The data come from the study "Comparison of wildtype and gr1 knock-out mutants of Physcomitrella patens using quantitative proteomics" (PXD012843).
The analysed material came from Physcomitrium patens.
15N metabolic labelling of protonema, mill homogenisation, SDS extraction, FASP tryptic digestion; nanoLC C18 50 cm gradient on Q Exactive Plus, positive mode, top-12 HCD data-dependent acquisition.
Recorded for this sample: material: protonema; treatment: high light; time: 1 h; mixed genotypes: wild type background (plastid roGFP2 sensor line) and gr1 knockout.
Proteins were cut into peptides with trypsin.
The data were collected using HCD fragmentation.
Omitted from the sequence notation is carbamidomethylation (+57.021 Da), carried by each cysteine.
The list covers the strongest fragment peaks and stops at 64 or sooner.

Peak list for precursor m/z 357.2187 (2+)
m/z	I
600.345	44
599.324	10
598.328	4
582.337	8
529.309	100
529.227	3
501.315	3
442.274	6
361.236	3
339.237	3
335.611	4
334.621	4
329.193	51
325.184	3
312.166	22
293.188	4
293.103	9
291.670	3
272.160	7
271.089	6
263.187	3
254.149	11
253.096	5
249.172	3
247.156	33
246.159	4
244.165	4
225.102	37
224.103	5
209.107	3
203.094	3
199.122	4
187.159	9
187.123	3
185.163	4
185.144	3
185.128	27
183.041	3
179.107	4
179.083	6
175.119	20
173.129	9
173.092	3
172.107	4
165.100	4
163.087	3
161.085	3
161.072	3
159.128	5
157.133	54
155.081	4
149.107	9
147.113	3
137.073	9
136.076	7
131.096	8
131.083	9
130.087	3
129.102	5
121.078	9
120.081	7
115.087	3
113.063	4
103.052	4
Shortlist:
1) LASLPGR (99%)
Modifications: none; Error: -0.5 ppm; Explained intensity: 55%; Order not shown by the fragments: P5-G6
Identified fragments:
155.08,internal PG
157.13,a2
175.12,y1
185.13,b2
244.17,a3
254.15,b3-H2O
272.16,b3
291.67,y6-H2O(2+)
312.17,y3-NH3
329.19,y3
442.27,y4
529.31,y5
582.34,y6-H2O
600.35,y6